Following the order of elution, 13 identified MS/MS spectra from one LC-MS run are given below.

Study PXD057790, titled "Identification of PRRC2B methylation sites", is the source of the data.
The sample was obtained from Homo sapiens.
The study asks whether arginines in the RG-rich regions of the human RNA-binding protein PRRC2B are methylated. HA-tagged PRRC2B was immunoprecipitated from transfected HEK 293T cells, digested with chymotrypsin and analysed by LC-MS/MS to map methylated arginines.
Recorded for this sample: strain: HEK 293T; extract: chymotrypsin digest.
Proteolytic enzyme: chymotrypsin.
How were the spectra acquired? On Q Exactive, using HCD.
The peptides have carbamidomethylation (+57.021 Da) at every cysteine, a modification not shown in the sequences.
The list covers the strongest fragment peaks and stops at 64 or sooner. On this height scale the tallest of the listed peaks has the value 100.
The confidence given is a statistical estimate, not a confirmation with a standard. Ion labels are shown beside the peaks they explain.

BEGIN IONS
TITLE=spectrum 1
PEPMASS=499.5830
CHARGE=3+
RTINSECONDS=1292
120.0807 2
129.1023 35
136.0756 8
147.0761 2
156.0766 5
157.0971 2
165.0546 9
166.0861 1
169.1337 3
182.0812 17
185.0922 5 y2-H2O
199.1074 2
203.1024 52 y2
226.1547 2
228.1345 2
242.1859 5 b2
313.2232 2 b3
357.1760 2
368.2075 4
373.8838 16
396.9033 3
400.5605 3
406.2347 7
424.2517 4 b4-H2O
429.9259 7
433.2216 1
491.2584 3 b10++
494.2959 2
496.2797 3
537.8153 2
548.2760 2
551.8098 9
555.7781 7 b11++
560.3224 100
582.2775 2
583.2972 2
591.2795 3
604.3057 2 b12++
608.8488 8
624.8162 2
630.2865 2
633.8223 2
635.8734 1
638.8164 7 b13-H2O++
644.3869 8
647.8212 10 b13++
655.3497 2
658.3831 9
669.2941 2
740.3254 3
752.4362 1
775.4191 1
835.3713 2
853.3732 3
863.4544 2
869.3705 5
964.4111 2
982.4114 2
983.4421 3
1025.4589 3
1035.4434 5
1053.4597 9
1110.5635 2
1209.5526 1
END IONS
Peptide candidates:
  LKAEGPGRGDEPSPS (0.90)
Molecular formula: C62H101N19O24 | Intensity explained: 22% | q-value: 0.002

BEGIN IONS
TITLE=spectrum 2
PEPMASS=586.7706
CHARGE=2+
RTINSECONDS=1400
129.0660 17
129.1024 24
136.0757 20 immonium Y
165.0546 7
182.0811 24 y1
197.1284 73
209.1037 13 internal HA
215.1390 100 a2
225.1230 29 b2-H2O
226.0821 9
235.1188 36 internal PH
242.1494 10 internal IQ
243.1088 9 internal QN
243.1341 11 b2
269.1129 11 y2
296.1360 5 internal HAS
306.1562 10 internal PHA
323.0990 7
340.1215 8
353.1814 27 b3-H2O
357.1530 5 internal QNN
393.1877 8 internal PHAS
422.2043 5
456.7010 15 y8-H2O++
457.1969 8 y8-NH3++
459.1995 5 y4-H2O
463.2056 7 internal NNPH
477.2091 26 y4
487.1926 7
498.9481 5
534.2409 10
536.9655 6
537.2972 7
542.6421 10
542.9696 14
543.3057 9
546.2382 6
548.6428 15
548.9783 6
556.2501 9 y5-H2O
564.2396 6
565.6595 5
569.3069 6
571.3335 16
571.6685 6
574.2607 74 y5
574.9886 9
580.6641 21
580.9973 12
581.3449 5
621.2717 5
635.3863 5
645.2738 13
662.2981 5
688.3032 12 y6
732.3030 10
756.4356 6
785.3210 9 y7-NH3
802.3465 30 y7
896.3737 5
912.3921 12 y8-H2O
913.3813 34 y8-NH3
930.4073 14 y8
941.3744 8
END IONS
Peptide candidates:
  EIQNNPHASY (0.99)
Molecular formula: C50H73N15O18 | Intensity explained: 60% | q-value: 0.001

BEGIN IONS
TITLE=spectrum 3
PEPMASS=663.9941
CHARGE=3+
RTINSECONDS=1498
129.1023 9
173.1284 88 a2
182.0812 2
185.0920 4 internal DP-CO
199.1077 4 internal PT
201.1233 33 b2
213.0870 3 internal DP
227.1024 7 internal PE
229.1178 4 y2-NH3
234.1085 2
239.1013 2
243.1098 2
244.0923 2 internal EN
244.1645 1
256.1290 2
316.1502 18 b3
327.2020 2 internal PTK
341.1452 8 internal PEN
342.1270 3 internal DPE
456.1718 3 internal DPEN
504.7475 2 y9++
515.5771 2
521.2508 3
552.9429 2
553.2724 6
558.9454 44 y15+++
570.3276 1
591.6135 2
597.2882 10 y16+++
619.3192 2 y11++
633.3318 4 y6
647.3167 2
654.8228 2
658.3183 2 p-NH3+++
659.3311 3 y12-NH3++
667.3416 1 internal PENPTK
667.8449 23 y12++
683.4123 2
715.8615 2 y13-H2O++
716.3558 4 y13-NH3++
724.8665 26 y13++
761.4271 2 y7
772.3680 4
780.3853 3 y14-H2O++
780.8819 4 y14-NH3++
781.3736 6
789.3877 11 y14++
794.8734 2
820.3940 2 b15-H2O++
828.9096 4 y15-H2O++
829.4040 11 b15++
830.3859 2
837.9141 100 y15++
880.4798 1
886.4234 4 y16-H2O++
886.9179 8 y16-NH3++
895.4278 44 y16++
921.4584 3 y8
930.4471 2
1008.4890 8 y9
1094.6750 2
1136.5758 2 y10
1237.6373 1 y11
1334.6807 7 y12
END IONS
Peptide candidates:
  SLDPENPTKSCKSRGSNL (0.99)
Molecular formula: C80H136N26O31S | Intensity explained: 89% | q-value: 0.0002

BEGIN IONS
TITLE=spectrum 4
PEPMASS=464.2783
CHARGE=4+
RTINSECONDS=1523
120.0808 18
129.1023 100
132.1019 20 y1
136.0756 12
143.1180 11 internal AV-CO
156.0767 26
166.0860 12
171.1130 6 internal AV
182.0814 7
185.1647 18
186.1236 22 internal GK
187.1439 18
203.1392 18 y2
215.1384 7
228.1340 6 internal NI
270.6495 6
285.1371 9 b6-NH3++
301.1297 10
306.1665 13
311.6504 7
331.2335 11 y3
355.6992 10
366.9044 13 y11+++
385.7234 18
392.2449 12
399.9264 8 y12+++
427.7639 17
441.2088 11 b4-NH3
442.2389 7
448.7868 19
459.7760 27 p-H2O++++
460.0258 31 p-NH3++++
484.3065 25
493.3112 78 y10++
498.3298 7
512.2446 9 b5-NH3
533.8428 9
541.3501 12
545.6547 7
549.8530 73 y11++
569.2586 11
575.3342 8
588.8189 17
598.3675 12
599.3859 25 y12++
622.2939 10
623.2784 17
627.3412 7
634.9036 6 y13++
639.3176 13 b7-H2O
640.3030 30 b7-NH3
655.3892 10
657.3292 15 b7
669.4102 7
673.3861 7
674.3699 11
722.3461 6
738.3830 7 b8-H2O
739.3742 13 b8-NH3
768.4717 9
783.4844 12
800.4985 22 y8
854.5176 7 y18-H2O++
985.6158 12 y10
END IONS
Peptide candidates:
  QSKNAGAVIGKGGKNIKAL (0.90)
Molecular formula: C80H144N26O24 | Intensity explained: 48% | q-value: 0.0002

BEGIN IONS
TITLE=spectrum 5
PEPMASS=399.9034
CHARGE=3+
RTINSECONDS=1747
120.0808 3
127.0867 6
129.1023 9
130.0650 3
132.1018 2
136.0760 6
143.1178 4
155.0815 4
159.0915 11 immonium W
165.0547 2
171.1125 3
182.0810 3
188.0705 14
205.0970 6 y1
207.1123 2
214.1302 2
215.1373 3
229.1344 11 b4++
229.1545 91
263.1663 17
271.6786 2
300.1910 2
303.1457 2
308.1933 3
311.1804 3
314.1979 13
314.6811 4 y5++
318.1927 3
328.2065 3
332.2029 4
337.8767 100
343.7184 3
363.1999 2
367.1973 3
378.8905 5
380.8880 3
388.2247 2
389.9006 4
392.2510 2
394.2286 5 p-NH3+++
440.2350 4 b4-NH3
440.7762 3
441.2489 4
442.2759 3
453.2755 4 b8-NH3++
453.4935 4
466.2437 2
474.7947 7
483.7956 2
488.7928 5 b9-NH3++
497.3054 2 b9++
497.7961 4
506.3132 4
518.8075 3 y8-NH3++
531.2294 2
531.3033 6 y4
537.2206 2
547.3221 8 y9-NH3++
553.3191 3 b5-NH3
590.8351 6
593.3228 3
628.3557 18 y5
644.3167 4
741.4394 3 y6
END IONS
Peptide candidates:
  SGRRLPVRAW (0.90)
Molecular formula: C53H88N20O12 | Intensity explained: 19% | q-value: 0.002

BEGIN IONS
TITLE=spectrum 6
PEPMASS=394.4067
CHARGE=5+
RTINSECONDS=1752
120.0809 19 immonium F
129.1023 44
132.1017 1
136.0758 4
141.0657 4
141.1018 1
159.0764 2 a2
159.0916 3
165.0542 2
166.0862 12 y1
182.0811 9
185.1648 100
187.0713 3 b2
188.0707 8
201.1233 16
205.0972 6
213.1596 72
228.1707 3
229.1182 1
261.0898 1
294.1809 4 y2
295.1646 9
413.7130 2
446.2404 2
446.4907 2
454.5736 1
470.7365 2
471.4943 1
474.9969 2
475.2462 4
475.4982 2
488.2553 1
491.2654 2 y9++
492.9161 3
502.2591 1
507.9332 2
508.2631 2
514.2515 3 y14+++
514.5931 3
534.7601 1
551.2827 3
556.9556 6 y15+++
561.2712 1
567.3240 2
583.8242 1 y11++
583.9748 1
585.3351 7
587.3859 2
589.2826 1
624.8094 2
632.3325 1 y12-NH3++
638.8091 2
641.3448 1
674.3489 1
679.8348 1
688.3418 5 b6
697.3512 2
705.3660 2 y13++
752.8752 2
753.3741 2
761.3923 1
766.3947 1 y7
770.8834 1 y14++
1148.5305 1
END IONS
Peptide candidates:
  ADIKMENGKSKGCGVVKF (0.99)
Molecular formula: C84H142N24O26S2 | Intensity explained: 15% | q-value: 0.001

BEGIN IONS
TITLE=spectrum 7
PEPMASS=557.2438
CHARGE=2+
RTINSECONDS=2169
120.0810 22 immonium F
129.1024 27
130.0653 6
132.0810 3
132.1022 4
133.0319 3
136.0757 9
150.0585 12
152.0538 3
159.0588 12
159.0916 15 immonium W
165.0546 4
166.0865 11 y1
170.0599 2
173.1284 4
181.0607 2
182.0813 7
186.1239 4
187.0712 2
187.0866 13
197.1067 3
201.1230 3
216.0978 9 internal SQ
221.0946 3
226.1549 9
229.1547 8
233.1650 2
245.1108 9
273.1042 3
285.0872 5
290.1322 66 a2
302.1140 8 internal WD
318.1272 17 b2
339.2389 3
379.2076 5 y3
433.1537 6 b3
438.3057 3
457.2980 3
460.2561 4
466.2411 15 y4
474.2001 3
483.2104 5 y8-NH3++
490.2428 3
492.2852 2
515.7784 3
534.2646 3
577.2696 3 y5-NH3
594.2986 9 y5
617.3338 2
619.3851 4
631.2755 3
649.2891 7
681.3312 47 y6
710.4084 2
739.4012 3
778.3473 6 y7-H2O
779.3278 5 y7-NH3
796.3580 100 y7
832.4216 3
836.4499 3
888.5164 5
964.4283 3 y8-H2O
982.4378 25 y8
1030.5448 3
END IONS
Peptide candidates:
  MWDSQSGRF (0.99)
Molecular formula: C48H68N14O15S | Intensity explained: 63% | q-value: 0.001

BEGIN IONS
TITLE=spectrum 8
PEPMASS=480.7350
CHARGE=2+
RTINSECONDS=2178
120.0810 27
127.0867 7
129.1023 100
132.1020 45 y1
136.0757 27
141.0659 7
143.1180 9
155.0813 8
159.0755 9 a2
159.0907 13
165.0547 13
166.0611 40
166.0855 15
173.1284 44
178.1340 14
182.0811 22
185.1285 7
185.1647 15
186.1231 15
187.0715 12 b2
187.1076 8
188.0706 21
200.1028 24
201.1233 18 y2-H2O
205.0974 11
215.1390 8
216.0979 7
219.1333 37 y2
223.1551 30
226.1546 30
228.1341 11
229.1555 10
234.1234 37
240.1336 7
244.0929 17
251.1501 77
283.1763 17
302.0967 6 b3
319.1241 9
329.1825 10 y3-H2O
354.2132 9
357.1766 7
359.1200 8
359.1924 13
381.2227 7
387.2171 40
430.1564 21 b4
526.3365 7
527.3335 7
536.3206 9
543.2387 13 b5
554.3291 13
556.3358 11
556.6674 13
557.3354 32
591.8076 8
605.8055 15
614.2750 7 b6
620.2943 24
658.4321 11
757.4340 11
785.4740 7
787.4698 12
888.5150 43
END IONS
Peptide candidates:
  ADDQIAQSL (0.90)
Molecular formula: C39H65N11O17 | Intensity explained: 15% | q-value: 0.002

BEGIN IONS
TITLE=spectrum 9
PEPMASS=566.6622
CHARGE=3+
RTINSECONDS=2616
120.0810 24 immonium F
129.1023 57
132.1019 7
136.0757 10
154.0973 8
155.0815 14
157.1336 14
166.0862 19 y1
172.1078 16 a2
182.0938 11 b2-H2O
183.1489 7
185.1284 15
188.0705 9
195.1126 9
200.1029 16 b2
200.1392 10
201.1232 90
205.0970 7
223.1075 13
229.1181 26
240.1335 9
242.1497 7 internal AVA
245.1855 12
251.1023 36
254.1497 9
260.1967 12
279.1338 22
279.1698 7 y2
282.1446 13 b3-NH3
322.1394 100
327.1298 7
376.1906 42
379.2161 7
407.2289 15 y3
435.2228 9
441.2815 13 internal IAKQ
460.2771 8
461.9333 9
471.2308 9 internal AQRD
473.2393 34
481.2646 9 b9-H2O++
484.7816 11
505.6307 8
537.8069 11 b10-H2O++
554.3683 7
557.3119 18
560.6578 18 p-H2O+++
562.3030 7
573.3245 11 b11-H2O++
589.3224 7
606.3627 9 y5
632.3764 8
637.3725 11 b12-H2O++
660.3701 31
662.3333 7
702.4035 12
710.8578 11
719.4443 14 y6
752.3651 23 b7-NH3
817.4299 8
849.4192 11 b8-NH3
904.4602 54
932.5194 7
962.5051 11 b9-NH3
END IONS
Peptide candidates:
  QAVAQRDPIIAKQLF (0.90)
Molecular formula: C77H128N22O21 | Intensity explained: 26% | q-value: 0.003

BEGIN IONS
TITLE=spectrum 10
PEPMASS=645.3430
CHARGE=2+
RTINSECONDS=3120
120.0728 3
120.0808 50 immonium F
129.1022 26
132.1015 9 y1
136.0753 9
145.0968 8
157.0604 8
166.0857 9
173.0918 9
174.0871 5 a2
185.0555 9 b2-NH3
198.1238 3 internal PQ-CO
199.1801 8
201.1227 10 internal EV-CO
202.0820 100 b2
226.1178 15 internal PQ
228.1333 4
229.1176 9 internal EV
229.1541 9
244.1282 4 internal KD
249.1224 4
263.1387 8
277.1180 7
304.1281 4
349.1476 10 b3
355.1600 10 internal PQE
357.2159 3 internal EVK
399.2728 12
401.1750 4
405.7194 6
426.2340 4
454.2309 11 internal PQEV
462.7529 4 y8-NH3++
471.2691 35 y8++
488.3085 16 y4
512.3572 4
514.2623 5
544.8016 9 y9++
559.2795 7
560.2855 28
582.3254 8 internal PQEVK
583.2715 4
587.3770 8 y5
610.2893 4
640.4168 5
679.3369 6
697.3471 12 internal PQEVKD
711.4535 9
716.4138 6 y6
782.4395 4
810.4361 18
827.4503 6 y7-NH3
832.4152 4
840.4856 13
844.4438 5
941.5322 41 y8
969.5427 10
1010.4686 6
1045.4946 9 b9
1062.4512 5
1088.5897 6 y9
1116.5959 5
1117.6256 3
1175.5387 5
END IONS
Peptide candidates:
  SNFPQEVKDLL (0.99)
Molecular formula: C58H92N14O19 | Intensity explained: 58% | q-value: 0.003

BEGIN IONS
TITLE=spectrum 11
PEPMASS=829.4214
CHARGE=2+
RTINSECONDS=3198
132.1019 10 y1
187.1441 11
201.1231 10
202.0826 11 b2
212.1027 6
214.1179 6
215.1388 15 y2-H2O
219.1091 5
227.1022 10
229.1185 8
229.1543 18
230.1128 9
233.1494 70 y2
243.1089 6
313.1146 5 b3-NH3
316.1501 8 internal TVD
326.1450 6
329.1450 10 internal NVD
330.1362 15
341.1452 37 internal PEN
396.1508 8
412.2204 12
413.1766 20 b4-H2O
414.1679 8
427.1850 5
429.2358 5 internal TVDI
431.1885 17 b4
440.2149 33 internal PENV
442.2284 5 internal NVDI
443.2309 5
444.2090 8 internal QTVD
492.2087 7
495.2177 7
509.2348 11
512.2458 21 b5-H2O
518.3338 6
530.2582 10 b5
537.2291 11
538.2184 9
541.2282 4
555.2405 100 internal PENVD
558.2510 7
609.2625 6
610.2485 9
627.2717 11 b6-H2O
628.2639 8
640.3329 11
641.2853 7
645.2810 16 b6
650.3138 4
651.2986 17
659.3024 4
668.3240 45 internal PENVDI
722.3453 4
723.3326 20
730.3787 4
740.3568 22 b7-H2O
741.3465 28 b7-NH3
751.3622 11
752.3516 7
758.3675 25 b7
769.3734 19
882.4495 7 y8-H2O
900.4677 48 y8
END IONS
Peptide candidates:
  SNQTVDIPENVDITL (0.99)
Molecular formula: C70H116N18O28 | Intensity explained: 63% | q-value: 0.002

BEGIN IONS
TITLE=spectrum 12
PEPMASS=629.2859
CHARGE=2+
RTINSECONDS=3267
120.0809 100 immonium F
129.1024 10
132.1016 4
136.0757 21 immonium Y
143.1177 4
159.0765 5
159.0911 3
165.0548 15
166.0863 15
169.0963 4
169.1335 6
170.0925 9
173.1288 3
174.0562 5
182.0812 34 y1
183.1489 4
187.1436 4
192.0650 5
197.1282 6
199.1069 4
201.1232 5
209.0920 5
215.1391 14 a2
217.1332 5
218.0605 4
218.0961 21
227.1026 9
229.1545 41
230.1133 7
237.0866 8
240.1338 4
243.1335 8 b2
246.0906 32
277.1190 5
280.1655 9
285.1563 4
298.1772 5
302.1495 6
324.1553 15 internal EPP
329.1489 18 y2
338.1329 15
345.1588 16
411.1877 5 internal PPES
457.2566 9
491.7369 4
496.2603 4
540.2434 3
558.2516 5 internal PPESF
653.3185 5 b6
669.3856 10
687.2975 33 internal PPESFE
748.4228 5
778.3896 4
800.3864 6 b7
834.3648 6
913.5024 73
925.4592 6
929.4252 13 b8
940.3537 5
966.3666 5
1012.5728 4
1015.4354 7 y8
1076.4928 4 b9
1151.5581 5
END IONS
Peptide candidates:
  IEPPESFEFY (0.98)
Molecular formula: C61H80N10O19 | Intensity explained: 39% | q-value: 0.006

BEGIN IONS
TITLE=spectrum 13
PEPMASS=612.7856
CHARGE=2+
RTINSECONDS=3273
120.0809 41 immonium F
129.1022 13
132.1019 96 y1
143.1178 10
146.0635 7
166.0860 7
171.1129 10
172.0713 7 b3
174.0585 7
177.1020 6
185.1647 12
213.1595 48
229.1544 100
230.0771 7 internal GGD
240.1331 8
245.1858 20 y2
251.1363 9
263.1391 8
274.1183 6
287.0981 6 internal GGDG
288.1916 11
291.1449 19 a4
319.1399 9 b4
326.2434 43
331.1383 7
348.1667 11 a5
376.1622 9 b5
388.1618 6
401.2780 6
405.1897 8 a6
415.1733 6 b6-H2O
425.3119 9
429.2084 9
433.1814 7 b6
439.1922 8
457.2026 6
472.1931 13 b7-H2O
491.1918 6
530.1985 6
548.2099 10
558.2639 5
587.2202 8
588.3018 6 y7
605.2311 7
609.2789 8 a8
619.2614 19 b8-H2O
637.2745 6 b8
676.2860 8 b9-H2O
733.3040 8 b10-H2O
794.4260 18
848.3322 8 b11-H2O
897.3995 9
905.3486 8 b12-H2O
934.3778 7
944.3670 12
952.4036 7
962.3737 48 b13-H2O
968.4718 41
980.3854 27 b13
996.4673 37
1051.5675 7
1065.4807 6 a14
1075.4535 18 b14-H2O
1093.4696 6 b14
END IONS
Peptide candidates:
  GGGFGGGFGGDGGLL (0.99)
Molecular formula: C54H77N15O18 | Intensity explained: 45% | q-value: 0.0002